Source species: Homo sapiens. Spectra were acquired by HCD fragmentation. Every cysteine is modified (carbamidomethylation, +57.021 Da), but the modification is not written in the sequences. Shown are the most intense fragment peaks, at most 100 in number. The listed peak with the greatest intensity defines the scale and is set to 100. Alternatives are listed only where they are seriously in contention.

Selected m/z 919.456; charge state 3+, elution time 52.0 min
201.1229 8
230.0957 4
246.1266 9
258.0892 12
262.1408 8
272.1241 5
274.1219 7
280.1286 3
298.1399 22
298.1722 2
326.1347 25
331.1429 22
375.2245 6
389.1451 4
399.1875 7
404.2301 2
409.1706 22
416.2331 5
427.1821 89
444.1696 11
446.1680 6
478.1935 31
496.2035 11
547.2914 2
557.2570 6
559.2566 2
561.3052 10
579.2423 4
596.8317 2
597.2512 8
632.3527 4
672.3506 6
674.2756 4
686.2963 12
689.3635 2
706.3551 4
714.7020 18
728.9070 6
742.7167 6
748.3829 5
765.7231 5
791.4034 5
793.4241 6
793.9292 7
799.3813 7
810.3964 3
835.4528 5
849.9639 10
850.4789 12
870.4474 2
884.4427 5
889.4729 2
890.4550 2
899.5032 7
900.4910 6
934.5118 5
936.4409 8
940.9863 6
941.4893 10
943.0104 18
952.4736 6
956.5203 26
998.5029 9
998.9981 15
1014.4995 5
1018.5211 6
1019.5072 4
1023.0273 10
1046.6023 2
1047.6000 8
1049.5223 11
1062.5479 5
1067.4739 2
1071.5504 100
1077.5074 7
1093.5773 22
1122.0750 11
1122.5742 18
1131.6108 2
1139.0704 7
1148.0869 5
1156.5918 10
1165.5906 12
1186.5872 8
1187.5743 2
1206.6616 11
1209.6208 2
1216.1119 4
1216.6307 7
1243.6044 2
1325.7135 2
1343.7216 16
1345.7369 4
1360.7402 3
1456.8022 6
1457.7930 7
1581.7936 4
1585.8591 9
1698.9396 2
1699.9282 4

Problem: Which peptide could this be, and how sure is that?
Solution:
  [-17.0265]-QDVTSTPCWIEIHLHGPLQWLDK, almost certain

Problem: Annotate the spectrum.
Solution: 262.1408 -> y2 | 375.2245 -> y3 | 561.3052 -> y4 | 689.3635 -> y5 | 899.5032 -> y7 | 956.5203 -> y8 | 1093.5773 -> y9 | 547.2914 -> y9 2+ | 1206.6616 -> y10 | 1343.7216 -> y11 | 1456.8022 -> y12 | 728.9070 -> y12 2+ | 1585.8591 -> y13 | 793.4241 -> y13 2+ | 1698.9396 -> y14 | 849.9639 -> y14 2+ | 943.0104 -> y15 2+ | 1023.0273 -> y16 2+ | 1071.5504 -> y17 2+ | 1122.0750 -> y18 2+ | 1165.5906 -> y19 2+ | 1216.1119 -> y20 2+ | 326.1347 -> b3 | 427.1821 -> b4 | 1325.7135 -> y11-H2O | 1014.4995 -> y16-NH3 2+ | 1062.5479 -> y17-H2O 2+ | 1156.5918 -> y19-H2O 2+ | 409.1706 -> b4-H2O | 496.2035 -> b5-H2O | 597.2512 -> b6-H2O | 298.1399 -> a3 | 399.1875 -> a4 | 201.1229 -> int VT | 230.0957 -> int PC-CO | 258.0892 -> int PC | 444.1696 -> int PCW | 446.1680 -> int STPC | 557.2570 -> int PCWI | 686.2963 -> int PCWIE | 799.3813 -> int PCWIEI | 793.9292 -> y13 2+ M+1 | 1122.5742 -> y18 2+ M+1 | 1457.7930 -> y12 M+1
Likely co-fragmented peptide: CLGIPNTAHFANVTQIEDAVSLWAK, 3+, precursor 919.14. Ions: 274.1219 -> b2 | 331.1429 -> b3 | 404.2301 -> y3 | 889.4729 -> y8 | 1018.5211 -> y9 | 1131.6108 -> y10